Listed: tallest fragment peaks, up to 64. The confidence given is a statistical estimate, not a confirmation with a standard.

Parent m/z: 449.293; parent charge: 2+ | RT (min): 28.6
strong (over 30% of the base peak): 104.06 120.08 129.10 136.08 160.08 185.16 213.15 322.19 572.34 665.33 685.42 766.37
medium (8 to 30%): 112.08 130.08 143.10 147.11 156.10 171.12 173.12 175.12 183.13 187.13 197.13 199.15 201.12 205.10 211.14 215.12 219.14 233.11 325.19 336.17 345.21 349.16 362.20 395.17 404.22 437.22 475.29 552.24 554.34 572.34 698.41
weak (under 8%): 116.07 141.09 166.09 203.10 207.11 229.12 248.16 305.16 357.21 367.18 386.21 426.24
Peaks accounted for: y1 +K (147.11) | y2 +T (248.16) | y3 +N (362.20) | y4 +L (475.29) | y5 +P (572.34) | y6 +L (685.42) | y1-H2O (129.10)
First choice: VLLPLNTK (99%)
Modifications: none
Intensity explained: 23%
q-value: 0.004
Specificity: one end was not made by the enzyme
Order not shown by the fragments: V1-L2

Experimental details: Protein digestion was performed with trypsin.